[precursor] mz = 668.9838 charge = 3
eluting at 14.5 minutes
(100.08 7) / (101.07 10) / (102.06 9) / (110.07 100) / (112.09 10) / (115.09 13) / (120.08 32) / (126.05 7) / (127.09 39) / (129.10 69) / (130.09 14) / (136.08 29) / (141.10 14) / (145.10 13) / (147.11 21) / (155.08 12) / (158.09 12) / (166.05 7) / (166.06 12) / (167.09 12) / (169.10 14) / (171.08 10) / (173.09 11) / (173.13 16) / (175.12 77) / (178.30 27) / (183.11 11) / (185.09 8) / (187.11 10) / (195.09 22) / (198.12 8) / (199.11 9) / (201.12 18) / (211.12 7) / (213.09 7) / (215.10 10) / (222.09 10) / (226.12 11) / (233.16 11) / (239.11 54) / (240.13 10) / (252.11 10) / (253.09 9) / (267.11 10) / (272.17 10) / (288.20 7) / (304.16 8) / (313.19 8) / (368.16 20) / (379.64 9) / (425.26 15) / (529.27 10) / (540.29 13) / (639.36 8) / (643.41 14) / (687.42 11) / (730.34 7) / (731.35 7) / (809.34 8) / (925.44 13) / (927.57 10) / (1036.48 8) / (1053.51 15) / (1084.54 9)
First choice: ATVDVVDDHQQEQHVER
How sure: 0.90
Modifications: none
Precursor mass error: -0.1 ppm
Bond coverage: 6 of 16
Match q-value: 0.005
Measured neutral mass: 2003.930 Da
Explained peaks: 101.07 immonium Q, 102.06 immonium E, 110.07 immonium H, 112.09 immonium R-NH3, 145.10 a2, 155.08 b2-H2O, 158.09 y1-NH3, 173.09 b2, 175.12 y1, 304.16 y2, 540.29 y4, 925.44 y7, 1036.48 y8-NH3, 1053.51 y8

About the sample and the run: The material is from Scylla paramamosain. Protease: trypsin. Fragment spectra were generated by HCD and measured on Orbitrap Fusion Lumos.